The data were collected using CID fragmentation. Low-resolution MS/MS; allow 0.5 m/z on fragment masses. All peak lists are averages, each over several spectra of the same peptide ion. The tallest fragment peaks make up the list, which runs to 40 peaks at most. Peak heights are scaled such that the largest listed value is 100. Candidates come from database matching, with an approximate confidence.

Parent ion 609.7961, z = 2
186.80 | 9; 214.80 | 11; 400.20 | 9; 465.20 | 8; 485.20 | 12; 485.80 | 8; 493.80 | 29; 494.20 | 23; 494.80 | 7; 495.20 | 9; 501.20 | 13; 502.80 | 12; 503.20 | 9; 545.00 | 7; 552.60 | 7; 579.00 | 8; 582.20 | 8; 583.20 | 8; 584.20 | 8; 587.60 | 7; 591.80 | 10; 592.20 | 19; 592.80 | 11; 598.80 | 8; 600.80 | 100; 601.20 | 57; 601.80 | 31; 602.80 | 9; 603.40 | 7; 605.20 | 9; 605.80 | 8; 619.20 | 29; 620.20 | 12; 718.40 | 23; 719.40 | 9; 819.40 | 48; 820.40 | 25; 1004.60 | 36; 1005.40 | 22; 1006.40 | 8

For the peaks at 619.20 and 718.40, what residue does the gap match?
Between the peaks lies a gap of 99.20, matching valine (V), for which the residue mass is 99.07.

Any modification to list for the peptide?
Negative.

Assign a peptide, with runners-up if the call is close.
DVGQTVDEVEK
Assignment confidence: firm

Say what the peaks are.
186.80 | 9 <?>; 214.80 | 11 <?>; 400.20 | 9 <b4>; 465.20 | 8 <y8-H2O^2>; 485.20 | 12 <?>; 485.80 | 8 <?>; 493.80 | 29 <y9-H2O^2>; 494.20 | 23 <?>; 494.80 | 7 <?>; 495.20 | 9 <?>; 501.20 | 13 <b5>; 502.80 | 12 <y9^2>; 503.20 | 9 <?>; 545.00 | 7 <?>; 552.60 | 7 <y10^2>; 579.00 | 8 <?>; 582.20 | 8 <b6-H2O>; 583.20 | 8 <?>; 584.20 | 8 <?>; 587.60 | 7 <?>; 591.80 | 10 <?>; 592.20 | 19 <?>; 592.80 | 11 <?>; 598.80 | 8 <?>; 600.80 | 100 <p-H2O^2>; 601.20 | 57 <?>; 601.80 | 31 <?>; 602.80 | 9 <?>; 603.40 | 7 <?>; 605.20 | 9 <?>; 605.80 | 8 <?>; 619.20 | 29 <y5>; 620.20 | 12 <y5 isotope>; 718.40 | 23 <y6>; 719.40 | 9 <y6 isotope>; 819.40 | 48 <y7>; 820.40 | 25 <y7 isotope>; 1004.60 | 36 <y9>; 1005.40 | 22 <y9 isotope>; 1006.40 | 8 <?>

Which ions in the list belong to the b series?
b4 and b5.

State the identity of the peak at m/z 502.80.
m/z 502.80 is labelled y9^2, which refers to the last 9 residues (GQTVDEVEK), charge 2+.